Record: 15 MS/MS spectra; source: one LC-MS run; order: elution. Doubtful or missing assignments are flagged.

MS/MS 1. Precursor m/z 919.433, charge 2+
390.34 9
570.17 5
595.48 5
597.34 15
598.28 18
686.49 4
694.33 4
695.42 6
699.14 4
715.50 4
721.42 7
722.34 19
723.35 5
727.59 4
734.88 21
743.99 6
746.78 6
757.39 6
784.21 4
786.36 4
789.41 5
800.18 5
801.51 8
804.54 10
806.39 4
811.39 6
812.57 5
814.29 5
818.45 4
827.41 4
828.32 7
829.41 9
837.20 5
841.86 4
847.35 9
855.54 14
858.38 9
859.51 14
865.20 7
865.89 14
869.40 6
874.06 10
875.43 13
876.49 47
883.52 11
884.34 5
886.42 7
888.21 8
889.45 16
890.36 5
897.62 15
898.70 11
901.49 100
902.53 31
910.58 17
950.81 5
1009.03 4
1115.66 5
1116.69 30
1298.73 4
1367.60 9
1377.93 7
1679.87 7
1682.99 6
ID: [+229.1629]-C[+57.0215]AC[+57.0215]TPPAEYSPAQR with an M+1 precursor
Confidence in the match: 25%
Not ruled out: none in contention
Assignments: 390.34 = b1, 694.33 = a4, 721.42 = y6, 722.34 = b4, 723.35 = b4 13C, 801.51 = b5-H2O, 1115.66 = y10, 1116.69 = b8

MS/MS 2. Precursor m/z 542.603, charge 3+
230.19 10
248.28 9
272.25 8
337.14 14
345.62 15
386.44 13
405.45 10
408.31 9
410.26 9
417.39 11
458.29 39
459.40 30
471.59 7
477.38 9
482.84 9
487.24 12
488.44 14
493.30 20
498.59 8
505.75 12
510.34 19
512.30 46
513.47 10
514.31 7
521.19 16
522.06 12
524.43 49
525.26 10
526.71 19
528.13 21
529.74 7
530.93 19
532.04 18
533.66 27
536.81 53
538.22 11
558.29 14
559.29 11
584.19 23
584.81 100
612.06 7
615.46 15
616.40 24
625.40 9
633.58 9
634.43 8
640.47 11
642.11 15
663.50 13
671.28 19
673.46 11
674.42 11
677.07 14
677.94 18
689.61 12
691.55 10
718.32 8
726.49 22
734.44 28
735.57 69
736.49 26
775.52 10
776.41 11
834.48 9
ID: [+229.1629]-LDTNC[+57.0215]C[+57.0215]GFRPR with an M+1 precursor
Confidence in the match: 99%
Not ruled out: none in contention
Assignments: 272.25 = y2, 410.26 = y3-H2O, 417.39 = b5^2, 458.29 = b2, 533.66 = y8^2, 584.19 = y9^2, 642.11 = y10^2, 673.46 = b4

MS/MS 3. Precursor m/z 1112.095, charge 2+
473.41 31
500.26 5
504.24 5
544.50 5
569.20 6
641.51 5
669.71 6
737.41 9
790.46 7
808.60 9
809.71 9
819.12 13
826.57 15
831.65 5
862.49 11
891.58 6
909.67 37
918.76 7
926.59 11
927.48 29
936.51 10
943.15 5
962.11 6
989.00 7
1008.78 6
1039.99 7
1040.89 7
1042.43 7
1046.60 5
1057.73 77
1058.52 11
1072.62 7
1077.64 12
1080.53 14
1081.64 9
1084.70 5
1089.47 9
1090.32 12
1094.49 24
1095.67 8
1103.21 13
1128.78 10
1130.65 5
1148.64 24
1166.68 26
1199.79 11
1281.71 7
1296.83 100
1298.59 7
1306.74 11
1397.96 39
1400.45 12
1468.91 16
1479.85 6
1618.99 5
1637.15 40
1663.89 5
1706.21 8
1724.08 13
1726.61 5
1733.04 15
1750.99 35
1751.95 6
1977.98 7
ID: AASAAGASPAATPAAPESGTIPK[+229.1629]
Confidence in the match: 99%
Not ruled out: none in contention
Assignments: 473.41 = y2, 500.26 = b7, 737.41 = b10-H2O, 808.60 = b11-H2O, 819.12 = y15^2, 826.57 = b11, 831.65 = y6, 862.49 = y16^2, 909.67 = b12-H2O, 926.59 = y18^2, 927.48 = b12, 962.11 = y19^2, 1057.73 = y8, 1077.64 = b14-H2O, 1095.67 = b14, 1103.21 = p-H2O^2, 1128.78 = y9, 1148.64 = b15-H2O, 1166.68 = b15, 1199.79 = y10, 1296.83 = y11, 1397.96 = y12, 1468.91 = y13, 1479.85 = b18, 1618.99 = y15-H2O, 1637.15 = y15, 1724.08 = y16, 1733.04 = b21-H2O, 1750.99 = b21, 1751.95 = b21 13C

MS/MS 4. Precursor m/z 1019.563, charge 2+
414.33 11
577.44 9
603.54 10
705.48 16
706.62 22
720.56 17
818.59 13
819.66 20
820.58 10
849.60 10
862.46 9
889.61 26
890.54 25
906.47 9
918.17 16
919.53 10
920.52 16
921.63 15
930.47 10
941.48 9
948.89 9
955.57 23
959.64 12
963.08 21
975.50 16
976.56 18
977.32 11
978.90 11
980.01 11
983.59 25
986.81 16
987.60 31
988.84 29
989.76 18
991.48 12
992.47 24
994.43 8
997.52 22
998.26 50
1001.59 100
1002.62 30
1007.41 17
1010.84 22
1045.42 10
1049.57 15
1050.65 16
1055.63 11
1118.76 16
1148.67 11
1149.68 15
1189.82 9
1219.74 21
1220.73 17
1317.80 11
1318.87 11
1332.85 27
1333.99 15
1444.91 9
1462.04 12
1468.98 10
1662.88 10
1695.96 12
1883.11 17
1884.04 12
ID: [+229.1629]-IAYQ[+0.9840]LAVEAESEQK[+229.1629]
Confidence in the match: 85%
Not ruled out: none in contention
Assignments: 414.33 = b2, 577.44 = b3, 706.62 = b4, 720.56 = y4, 819.66 = b5, 820.58 = b5 13C, 849.60 = y5, 920.52 = y6, 1010.84 = p-H2O^2, 1049.57 = y7, 1118.76 = b8, 1148.67 = y8, 1189.82 = b9, 1219.74 = y9, 1220.73 = y9 13C, 1332.85 = y10, 1333.99 = y10 13C, 1444.91 = y11-NH3, 1662.88 = b13, 1695.96 = y13

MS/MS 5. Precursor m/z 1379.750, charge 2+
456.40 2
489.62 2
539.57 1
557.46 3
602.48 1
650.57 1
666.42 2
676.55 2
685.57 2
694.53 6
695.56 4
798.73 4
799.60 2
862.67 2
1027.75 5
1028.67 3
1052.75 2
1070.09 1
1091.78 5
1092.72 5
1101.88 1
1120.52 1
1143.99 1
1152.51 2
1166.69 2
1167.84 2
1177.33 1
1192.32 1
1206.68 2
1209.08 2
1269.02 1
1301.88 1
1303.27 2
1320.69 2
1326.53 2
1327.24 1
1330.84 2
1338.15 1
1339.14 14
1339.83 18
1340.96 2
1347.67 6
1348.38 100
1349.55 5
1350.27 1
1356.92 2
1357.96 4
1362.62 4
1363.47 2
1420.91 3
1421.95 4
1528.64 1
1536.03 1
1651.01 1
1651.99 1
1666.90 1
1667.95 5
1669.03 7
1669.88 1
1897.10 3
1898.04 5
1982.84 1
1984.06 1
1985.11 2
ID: [+229.1629]-IITHPNFNGN[+0.9840]TLDNDIM[+15.9949]LIK[+229.1629]
Confidence in the match: 65%
Not ruled out: [+229.1629]-IITHPNFN[+0.9840]GNTLDNDIM[+15.9949]LIK[+229.1629] [15%]; [+229.1629]-IITHPNFNGNTLDN[+0.9840]DIM[+15.9949]LIK[+229.1629] [15%]
Assignments for the leading candidate: 557.46 = b3, 694.53 = b4, 862.67 = y5, 1091.78 = y7, 1420.91 = y10, 1421.95 = b11-H2O, 1667.95 = b13, 1897.10 = b15

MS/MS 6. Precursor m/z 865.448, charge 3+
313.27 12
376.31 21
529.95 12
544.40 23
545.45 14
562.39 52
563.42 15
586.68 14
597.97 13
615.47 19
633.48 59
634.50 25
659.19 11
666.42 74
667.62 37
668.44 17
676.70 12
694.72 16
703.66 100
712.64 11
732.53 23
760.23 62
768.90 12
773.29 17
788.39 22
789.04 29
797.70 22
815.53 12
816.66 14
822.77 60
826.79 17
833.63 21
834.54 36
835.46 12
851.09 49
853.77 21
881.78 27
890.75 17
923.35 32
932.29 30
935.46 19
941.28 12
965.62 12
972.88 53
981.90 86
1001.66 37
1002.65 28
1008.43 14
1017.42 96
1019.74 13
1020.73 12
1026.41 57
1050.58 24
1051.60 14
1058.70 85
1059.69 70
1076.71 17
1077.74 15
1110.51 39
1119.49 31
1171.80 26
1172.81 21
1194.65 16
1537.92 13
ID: unassigned

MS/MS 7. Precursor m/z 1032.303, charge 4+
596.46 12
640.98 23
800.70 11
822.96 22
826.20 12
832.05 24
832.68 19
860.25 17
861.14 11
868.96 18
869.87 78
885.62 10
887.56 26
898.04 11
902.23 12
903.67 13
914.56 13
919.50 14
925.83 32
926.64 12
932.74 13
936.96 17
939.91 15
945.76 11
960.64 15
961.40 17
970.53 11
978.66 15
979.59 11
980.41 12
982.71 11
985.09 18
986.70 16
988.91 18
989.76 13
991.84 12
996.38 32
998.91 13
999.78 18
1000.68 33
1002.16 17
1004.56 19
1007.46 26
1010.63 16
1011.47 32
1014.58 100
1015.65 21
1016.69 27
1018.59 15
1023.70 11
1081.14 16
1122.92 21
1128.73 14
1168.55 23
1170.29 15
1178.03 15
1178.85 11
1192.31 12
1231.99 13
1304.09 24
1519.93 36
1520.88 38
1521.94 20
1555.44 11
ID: [+229.1629]-GLK[+229.1629]PVPDDEVIDLYGGTQHIPLYQMSGFYGK[+229.1629] with an M+1 precursor
Confidence in the match: 70%
Not ruled out: [+229.1629]-GLK[+229.1629]PVPDDEVIDLYGGTQ[+0.9840]HIPLYQMSGFYGK[+229.1629] [10%]
Assignments for the leading candidate: 596.46 = y3, 640.98 = b8^2, 868.96 = b12^2, 869.87 = b20^3, 885.62 = y13^2, 887.56 = y6, 925.83 = b13^2, 1018.59 = y7, 1304.09 = b20^2, 1519.93 = y11, 1520.88 = y11 13C

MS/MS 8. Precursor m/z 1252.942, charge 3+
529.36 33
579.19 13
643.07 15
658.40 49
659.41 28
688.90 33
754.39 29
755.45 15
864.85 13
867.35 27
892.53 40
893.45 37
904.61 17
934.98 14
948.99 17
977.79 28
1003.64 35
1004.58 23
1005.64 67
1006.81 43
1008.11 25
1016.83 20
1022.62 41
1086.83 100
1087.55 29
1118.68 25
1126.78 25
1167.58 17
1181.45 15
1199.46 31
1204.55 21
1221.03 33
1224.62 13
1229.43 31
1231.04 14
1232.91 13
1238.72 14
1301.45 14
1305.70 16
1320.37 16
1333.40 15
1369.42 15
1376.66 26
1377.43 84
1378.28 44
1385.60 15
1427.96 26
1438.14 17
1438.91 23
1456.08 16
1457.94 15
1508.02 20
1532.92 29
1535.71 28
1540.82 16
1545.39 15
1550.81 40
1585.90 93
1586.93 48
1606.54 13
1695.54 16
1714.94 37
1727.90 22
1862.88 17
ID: [+229.1629]-DIAEPHIPC[+57.0215]LMPEYFEPQIEDVSEAALEER
Confidence in the match: 90%
Not ruled out: none in contention
Assignments: 529.36 = b3, 658.40 = b4, 867.35 = b13^2, 892.53 = b6, 904.61 = y8, 1003.64 = y9, 1004.58 = y9 13C, 1005.64 = b7, 1006.81 = b7 13C, 1086.83 = b16^2, 1118.68 = y10, 1199.46 = b18^2, 1320.37 = b20^2, 1376.66 = y23^2, 1535.71 = b24^2, 1585.90 = y14, 1586.93 = y14 13C, 1606.54 = b26^2, 1714.94 = y15 or b13-H2O

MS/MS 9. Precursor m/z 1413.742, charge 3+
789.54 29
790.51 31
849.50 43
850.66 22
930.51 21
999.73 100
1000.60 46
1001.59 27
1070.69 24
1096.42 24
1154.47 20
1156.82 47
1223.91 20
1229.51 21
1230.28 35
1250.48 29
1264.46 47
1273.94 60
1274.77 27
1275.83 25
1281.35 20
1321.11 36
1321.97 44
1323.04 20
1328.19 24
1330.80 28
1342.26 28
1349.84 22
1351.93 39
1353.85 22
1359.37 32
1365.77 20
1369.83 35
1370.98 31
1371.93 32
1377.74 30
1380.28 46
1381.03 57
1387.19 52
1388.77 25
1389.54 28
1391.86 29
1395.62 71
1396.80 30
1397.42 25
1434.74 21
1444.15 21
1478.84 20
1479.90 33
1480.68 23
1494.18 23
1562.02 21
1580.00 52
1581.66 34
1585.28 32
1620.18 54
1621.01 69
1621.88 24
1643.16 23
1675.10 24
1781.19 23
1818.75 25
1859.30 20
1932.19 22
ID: [+229.1629]-MFILDK[+229.1629]VEGDTC[+57.0215]SLNEFSITGSTYAPIGEVQK[+229.1629] with an M+2 precursor
Confidence in the match: 85%
Not ruled out: [+229.1629]-MFILDK[+229.1629]VEGDTC[+57.0215]SLN[+0.9840]EFSITGSTYAPIGEVQK[+229.1629] with an M+1 precursor [5%]
Assignments for the leading candidate: 789.54 = y5, 790.51 = y13^2, 849.50 = b5, 850.66 = b5 13C, 999.73 = y7, 1000.60 = y7 13C, 1070.69 = y8, 1264.46 = b18-H2O^2, 1380.28 = b20^2, 1434.74 = b8, 1478.84 = y12, 1562.02 = y13-H2O, 1580.00 = y13, 1620.18 = b25^2, 1675.10 = y14-H2O

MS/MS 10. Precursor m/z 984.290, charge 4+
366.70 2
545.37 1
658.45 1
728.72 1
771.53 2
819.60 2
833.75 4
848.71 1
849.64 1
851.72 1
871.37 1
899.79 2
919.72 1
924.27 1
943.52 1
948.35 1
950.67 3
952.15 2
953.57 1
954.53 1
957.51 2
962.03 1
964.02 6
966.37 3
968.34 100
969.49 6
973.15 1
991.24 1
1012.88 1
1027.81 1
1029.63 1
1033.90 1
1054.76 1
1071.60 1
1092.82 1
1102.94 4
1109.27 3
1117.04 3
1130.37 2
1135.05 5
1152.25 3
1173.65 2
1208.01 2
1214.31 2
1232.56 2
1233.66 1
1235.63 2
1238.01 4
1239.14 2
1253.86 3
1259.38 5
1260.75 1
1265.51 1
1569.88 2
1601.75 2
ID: [+229.1629]-WELLQQM[+15.9949]NVGTRPIN[+0.9840]LEPIFQGYIDSLK[+229.1629]R
Confidence in the match: 45%
Not ruled out: [+229.1629]-WELLQQM[+15.9949]N[+0.9840]VGTRPINLEPIFQGYIDSLK[+229.1629]R [20%]; [+229.1629]-WELLQQM[+15.9949]NVGTRPINLEPIFQGYIDSLK[+229.1629]R with an M+1 precursor [10%]; [+229.1629]-WELLQQM[+15.9949]NVGTRPINLEPIFQ[+0.9840]GYIDSLK[+229.1629]R [5%]
Assignments for the leading candidate: 366.70 = y4^2, 833.75 = y12^2, 1117.04 = y17^2, 1135.05 = b17^2

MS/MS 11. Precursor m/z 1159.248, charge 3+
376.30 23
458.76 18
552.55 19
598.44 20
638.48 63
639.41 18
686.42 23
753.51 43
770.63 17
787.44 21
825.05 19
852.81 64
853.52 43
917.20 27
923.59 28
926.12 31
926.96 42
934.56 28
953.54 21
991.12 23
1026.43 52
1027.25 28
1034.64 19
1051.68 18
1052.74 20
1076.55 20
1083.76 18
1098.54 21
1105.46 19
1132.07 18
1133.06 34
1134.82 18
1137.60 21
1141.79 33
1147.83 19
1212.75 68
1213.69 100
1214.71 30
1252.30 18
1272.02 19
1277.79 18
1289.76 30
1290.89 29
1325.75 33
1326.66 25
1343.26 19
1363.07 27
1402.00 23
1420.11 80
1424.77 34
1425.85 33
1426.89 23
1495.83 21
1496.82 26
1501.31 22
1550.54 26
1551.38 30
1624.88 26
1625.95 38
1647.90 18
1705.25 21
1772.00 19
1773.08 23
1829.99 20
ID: [+229.1629]-DVQNTFYDIVAEFGPMEHTQAVDYVK[+229.1629] with an M+1 precursor
Confidence in the match: 75%
Not ruled out: none in contention
Assignments: 376.30 = y1, 638.48 = y3, 639.41 = y3 13C, 686.42 = b4, 753.51 = y4, 787.44 = b5, 852.81 = y13^2, 917.20 = y14-H2O^2, 923.59 = y6, 926.12 = y14^2, 934.56 = b6, 1026.43 = y16^2, 1034.64 = y7-NH3, 1051.68 = y7, 1132.07 = y18^2, 1212.75 = b19^2, 1289.76 = y9, 1290.89 = y9 13C, 1325.75 = b9, 1326.66 = b9 13C, 1424.77 = b10, 1425.85 = b10 13C, 1495.83 = b11, 1550.54 = b25^2, 1624.88 = b12, 1772.00 = b13, 1773.08 = b13 13C

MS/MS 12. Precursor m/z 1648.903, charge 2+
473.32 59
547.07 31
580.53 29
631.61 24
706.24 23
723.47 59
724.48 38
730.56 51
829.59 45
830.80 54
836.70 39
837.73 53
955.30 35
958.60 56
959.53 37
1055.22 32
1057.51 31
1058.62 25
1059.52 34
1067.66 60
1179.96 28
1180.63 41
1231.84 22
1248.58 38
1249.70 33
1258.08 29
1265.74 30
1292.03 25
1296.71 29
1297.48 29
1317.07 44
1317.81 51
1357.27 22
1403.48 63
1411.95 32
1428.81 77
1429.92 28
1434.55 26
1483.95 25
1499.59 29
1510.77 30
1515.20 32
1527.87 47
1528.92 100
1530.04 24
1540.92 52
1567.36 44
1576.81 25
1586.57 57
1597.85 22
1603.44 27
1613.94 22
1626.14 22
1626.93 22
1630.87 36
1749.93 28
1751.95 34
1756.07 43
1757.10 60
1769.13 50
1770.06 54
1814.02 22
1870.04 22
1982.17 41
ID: [+229.1629]-AAGTTVVEVEEIVDIGSFAPEDIHIPK[+229.1629] with an M+2 precursor
Confidence in the match: 99%
Not ruled out: none in contention
Assignments: 473.32 = y2, 631.61 = b5, 723.47 = y4, 730.56 = b6, 829.59 = b7, 836.70 = y5, 958.60 = b8, 959.53 = b8 13C, 1055.22 = y17^2, 1057.51 = b9, 1058.62 = b9 13C, 1231.84 = y9-NH3, 1411.95 = b25^2, 1428.81 = b12, 1429.92 = b12 13C, 1527.87 = b13, 1749.93 = y14-H2O, 1756.07 = b15

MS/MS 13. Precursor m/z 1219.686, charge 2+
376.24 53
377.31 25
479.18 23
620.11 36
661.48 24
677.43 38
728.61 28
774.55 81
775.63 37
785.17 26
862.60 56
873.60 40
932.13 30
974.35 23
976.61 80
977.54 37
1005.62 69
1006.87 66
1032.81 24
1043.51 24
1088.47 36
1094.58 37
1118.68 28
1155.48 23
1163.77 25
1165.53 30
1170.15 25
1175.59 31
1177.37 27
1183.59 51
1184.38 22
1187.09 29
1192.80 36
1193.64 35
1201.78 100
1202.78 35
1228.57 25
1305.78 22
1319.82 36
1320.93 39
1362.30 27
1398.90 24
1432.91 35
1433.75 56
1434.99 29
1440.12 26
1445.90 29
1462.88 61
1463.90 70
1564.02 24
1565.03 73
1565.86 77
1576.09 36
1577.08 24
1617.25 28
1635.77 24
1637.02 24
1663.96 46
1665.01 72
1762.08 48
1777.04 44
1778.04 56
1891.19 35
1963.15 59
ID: [+229.1629]-FVGGSGQISEQ[+0.9840]IMVLLGDK[+229.1629] with an M+1 precursor
Confidence in the match: 70%
Not ruled out: [+229.1629]-FVGGSGQISEQIMVLLGDK[+229.1629] with an M+2 precursor [15%]; [+229.1629]-FVGGSGQ[+0.9840]ISEQIMVLLGDK[+229.1629] with an M+1 precursor [5%]
Assignments for the leading candidate: 376.24 = y1, 377.31 = b1, 661.48 = y4, 677.43 = b5, 774.55 = y5, 775.63 = y5 13C, 862.60 = b7, 873.60 = y6, 1163.77 = a10, 1433.75 = b12, 1445.90 = y11-NH3, 1462.88 = y11, 1576.09 = y12, 1577.08 = y12 13C, 1663.96 = b14, 1777.04 = b15, 1778.04 = b15 13C

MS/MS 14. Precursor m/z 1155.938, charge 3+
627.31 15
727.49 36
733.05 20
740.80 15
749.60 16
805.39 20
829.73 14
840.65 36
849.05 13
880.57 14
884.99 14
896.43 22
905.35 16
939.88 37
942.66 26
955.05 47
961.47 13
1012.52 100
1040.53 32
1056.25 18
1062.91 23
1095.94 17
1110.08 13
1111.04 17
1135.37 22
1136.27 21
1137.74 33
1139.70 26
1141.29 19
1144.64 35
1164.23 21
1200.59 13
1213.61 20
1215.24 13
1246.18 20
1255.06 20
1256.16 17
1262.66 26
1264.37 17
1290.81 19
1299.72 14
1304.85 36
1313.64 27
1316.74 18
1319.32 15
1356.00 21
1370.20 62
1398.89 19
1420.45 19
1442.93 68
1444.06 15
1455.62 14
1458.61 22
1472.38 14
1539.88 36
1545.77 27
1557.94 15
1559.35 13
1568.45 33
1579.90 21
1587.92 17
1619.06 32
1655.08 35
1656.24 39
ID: no reliable match

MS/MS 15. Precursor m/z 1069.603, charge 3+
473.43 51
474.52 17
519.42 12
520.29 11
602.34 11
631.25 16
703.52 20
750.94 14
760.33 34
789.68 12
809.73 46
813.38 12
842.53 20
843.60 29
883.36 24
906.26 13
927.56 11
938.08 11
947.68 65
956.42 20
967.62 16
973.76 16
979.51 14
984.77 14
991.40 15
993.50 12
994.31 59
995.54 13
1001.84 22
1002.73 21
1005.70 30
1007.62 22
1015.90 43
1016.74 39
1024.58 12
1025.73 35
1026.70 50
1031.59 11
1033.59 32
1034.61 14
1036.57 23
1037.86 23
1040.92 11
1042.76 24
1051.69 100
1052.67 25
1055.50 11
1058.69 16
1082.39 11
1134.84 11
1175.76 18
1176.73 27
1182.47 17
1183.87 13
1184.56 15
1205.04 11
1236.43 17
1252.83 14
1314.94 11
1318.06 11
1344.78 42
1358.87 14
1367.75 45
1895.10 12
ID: [+229.1629]-AFAPILPHLAEEVFQHIPYVTEPK[+229.1629] with an M+2 precursor
Confidence in the match: 90%
Not ruled out: none in contention
Assignments: 473.43 = y2, 474.52 = y2 13C, 519.42 = b3, 602.34 = y3, 631.25 = b10^2, 703.52 = y4, 750.94 = b12-H2O^2, 760.33 = b12^2, 809.73 = b13^2, 842.53 = b6, 883.36 = b14^2, 938.08 = b15-H2O^2 or b23-H2O^3, 1015.90 = b16^2, 1058.69 = b8-H2O, 1175.76 = y8, 1182.47 = y18^2

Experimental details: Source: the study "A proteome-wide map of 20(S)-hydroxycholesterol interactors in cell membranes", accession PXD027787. Organism: Mus musculus. A biotinylated, photoreactive chemoproteomics probe mimicking the osteogenic oxysterol 20(S)-hydroxycholesterol was used to map its protein interactors in membranes of living mouse fibroblasts. Probe pulldowns with competition by 20(S)-hydroxycholesterol and related sterols were quantified by TMT multiplexing or label-free analysis. Experimental condition: strain: NIH3T3; material: cell lysate; extract: biotinylated 20(S)-hydroxycholesterol probe pulldown; method: TMT10plex labelling, real-time search. Digestion was done with trypsin. Acquired with CID fragmentation. Fragment masses are of low resolution, good to about 0.5 m/z.